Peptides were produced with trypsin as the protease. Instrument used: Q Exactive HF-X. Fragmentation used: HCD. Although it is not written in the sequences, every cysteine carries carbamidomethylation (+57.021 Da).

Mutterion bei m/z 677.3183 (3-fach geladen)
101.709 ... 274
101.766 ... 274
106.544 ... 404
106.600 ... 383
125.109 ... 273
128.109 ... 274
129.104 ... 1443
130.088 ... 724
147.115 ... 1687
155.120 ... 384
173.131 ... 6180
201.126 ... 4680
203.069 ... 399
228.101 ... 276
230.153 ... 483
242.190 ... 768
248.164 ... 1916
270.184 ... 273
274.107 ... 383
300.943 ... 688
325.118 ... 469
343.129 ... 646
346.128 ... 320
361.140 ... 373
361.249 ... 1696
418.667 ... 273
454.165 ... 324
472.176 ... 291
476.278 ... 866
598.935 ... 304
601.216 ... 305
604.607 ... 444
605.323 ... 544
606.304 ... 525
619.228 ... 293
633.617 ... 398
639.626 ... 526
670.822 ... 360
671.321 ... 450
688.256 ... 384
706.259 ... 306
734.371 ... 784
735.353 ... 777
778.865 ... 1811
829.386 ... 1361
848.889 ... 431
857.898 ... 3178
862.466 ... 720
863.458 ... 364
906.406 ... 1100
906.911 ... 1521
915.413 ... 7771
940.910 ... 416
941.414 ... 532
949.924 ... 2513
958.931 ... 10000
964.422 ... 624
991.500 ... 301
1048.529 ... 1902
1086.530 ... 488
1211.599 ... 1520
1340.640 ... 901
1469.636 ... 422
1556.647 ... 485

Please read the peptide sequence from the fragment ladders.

Precursor: m/z 677.3183; charge: 3+; neutral mass: 2028.933 Da.

The y ions, taken from the C-terminus, build up from water plus a proton (19.018):
y1 147.115: +128.097 = K
y2 248.164: +101.049 = T
y3 361.249: +113.085 = L/I
y4 476.278: +115.029 = D
y5 605.323: +129.045 = E
y6 734.371: +129.048 = E
y7 862.466: +128.095 = K
y8 991.500: +129.034 = E
y9 1048.529: +57.029 = G
y10 1211.599: +163.070 = Y
y11 1340.640: +129.041 = E
MH+ - last y ion: 689.30 = a gap, not read here

These steps get as far as (689.30 Da)EYGEKEEDLTK, leaving the gaps open. Mass does not tell L from I, so L stands for either.

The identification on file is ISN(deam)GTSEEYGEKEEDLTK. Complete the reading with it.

689.30 Da is ISN(deam)GTSE, whose residues add up to 689.287.
Its calculated mass is 2028.901 Da, and the precursor gives 2028.933.

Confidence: 0.99
Identified fragments: 958.931 [y17++] | 915.413 [y16++] | 173.131 [a2] | 201.126 [b2] | 857.898 [y15++] | 949.924 [y17-H2O++] | 248.164 [y2] | 1048.529 [y9] | 778.865 [y13++] | 361.249 [y3] | 147.115 [y1] | 906.911 [y16-H2O++ 13C] | 1211.599 [y10] | 129.104 [y1-H2O] | 829.386 [y14++] | 906.406 [y16-H2O++] | 1340.640 [y11] | 476.278 [y4] | 734.371 [y6] | 735.353 [y12++] | 130.088 [y1-NH3] | 862.466 [y7] | 605.323 [y5] | 639.626 [y17+++] | 606.304 [y10++] | 230.153 [y2-H2O] | 671.321 [precursor-H2O+++] | 848.889 [y15-H2O++] | 203.069 [internal-SN(deam)] | 274.107 [internal-N(deam)GT] | 361.140 [internal-SN(deam)GT] | 670.822 [y11++] | 346.128 [internal-SEE] | 991.500 [y8]